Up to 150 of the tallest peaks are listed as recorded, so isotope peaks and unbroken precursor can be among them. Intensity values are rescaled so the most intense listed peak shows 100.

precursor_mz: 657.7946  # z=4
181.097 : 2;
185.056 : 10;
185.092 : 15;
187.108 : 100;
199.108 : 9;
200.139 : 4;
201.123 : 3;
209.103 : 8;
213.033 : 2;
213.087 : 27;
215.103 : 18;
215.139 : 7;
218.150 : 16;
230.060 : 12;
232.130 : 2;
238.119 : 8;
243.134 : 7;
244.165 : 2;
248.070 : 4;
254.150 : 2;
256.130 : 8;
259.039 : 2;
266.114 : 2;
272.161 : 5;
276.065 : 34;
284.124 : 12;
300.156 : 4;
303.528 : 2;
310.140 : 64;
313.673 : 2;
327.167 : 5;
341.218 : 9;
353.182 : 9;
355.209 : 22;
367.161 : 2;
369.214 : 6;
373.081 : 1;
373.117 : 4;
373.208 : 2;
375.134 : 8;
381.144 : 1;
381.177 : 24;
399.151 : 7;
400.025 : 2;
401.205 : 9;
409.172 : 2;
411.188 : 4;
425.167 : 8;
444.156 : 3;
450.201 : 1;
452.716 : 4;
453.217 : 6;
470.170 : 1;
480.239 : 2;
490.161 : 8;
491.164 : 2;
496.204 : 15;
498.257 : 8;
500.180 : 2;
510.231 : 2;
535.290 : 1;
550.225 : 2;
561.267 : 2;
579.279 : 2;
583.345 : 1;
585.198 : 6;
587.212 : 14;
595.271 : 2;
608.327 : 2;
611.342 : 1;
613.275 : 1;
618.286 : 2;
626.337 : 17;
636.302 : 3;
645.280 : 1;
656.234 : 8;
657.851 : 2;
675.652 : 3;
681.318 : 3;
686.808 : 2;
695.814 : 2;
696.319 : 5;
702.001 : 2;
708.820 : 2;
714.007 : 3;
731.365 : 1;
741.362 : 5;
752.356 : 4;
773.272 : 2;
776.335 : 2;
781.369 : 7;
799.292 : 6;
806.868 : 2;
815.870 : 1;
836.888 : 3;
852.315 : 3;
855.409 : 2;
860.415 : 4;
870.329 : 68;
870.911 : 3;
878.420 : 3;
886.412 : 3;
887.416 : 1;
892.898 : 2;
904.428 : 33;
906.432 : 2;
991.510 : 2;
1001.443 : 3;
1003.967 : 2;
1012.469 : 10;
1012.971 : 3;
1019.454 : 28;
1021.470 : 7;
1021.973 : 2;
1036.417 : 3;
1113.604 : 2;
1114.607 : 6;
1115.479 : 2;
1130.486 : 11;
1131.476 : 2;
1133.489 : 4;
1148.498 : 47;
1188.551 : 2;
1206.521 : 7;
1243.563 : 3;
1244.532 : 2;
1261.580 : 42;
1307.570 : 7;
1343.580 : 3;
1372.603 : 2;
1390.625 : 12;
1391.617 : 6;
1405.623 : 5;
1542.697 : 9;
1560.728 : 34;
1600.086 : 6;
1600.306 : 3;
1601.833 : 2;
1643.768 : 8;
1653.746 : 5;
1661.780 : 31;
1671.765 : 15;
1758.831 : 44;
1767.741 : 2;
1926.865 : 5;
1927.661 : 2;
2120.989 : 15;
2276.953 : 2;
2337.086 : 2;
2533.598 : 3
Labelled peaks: y2 +AK 218.150, y3 +H 355.209, y5 +RD 626.337, y5^2 313.673, y6 +D 741.362, y7 +Y 904.428, y7^2 452.716, y8 +D 1019.454, y8^2 510.231, y9 +E 1148.498, y10 +I 1261.580, y11 +E 1390.625, y11^2 695.814, y12^2 +L 752.356, y13 +G 1560.728, y14 +T 1661.780, y15 +P 1758.831, y18^2 +PDA 1021.470, y18^3 681.318, b2 +DV 215.103, b3 +C[Carbamidomethyl] 375.134, b4 +D 490.161, b5 +P 587.212, b7 +PD 799.292, b8 +A 870.329, y2-18 200.139, y2-17 201.123, y5-18 608.327, y7-18 886.412, y8-18 1001.443, y9-18 1130.486, y9-17 1131.476, y10-18 1243.563, y11-18 1372.603, y11-18^2 686.808, y14-18 1643.768, y15-18^2 870.911, y16-18^2 906.432, y17-18 1926.865, y18-18^2 1012.469, y19-18 2120.989, b8-18 852.315, a2 187.108, internal PT-18 181.097, internal DP-28 185.092, internal PT 199.108, internal HA 209.103, internal DP 213.087, internal LE-28 215.139, internal PTG-18 238.119, internal LE 243.134, internal C[Carbamidomethyl]D-28 248.070, internal TGL-18 254.150, internal PTG 256.130, internal TGL 272.161, internal C[Carbamidomethyl]D 276.065, internal PDA 284.124, internal GLE 300.156, internal DPP 310.140, internal APTG 327.167, internal PTGL 369.214, internal C[Carbamidomethyl]DP 373.117, internal PPDA 381.177, internal TGLE 401.205, internal DPPD 425.167, internal C[Carbamidomethyl]DPP 470.170, internal PTGLE 498.257, internal DYDR 550.225, internal PPDAPT 579.279, internal PTGLEI 611.342, b4 isotope 491.164, y7-18 isotope 887.416, y18-18^2 isotope 1012.971, y18^2 isotope 1021.973, y11 isotope 1391.617
Match: DVC[Carbamidomethyl]DPPDAPTGLEIEDYDRDHAK
ID confidence: 99%
Monoisotopic mass: 2627.1446 Da
Explained intensity: 78%
Bonds covered: 18 of 22
Observed mass: 2627.149 Da
Residues the ladder does not order: D1-V2, P6-D7, R19-D20, A22-K23

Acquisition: This sample is of Schistosoma mansoni origin. The sample: material: esophageal fragment; time: adult, 45 days after mouse infection. Protease for the digest: trypsin.